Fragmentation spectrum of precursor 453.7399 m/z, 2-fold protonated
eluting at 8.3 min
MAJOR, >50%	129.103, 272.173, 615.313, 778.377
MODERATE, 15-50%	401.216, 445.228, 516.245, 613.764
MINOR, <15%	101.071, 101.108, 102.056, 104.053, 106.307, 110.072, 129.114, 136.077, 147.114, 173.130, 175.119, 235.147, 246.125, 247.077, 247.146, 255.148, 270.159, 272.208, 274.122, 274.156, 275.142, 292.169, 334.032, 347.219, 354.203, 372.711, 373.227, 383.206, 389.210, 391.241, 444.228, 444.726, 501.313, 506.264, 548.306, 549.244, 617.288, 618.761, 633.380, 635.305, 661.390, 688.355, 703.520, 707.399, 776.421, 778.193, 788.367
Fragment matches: 778.377 -> y6; 615.313 -> y5; 272.173 -> y2; 516.245 -> y4; 401.216 -> y3; 445.228 -> parent-NH3²⁺; 175.119 -> y1; 255.148 -> y2-NH3; 136.077 -> immonium Y; 275.142 -> b2-NH3; 101.108 -> a1; 635.305 -> b5; 391.241 -> b3; 129.114 -> immonium R; 292.169 -> b2; 383.206 -> y3-H2O; 274.156 -> b2-H2O; 506.264 -> b4; 102.056 -> immonium E; 373.227 -> b3-H2O; 617.288 -> b5-H2O
Rank 1: KYVDEPR
Confidence: 99%
Mods: none; Molecular formula: C40H63N11O13; Monoisotopic mass: 905.4607 Da; Precursor mass error: +5.0 ppm; Cleavages seen: 6 of 6; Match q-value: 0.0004; Observed mass: 905.465 Da; Cleavage: one end was not made by the enzyme; Residues the ladder does not order: none

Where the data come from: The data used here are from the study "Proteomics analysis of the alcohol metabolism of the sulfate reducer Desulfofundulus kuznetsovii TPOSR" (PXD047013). The sample under study is from Desulfofundulus sp. TPOSR. Sample details: strain: TPOSR (DSM 110707); genome: GCF_011393055.1; material: cells; treatment: methanol (20 mM) as electron donor; time: mid-exponential phase. Digestion of the proteins employed trypsin. Fragmentation: HCD; instrument: Orbitrap Exploris 480.